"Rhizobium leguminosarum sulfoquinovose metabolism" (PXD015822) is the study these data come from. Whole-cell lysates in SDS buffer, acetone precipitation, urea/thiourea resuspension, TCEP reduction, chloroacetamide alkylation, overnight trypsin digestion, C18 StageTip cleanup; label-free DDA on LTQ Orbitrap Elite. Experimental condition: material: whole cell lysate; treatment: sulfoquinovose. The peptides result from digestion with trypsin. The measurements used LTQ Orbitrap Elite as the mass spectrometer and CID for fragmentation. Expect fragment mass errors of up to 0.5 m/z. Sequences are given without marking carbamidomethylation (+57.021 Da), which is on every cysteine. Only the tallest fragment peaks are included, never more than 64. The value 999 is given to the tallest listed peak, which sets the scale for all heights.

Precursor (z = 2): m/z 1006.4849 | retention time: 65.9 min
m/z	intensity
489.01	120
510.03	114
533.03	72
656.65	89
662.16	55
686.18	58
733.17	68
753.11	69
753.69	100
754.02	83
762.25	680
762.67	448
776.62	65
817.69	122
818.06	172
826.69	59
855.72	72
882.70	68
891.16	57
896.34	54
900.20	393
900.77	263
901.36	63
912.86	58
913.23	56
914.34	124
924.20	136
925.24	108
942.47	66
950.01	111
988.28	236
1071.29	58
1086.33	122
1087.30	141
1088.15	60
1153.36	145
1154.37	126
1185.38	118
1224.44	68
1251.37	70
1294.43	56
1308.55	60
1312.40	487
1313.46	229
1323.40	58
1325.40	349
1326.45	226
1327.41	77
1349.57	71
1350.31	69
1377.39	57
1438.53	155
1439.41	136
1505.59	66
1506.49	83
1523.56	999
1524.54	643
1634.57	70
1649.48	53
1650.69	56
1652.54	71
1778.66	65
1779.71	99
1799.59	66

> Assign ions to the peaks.
1523.56 -> y13, 762.25 -> y13²⁺, 1524.54 -> y13 13C, 1312.40 -> y11, 900.20 -> y15²⁺, 1313.46 -> y11 13C, 914.34 -> y7, 1086.33 -> y9, 817.69 -> y14-H2O²⁺, 489.01 -> b4, 510.03 -> y4, 950.01 -> y16²⁺, 656.65 -> y11²⁺, 1506.49 -> y13-NH3, 1652.54 -> y14, 1634.57 -> y14-H2O, 1505.59 -> y13-H2O, 1799.59 -> y15, 1778.66 -> b15, 826.69 -> y14²⁺, 1294.43 -> y11-H2O, 896.34 -> y7-H2O, 1649.48 -> b14

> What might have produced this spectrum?
IVFEPNPEGDEFKFESK
Posterior probability: 99%

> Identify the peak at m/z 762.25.
The peak at m/z 762.25 is y13²⁺: the last 13 residues (PNPEGDEFKFESK), charge 2+.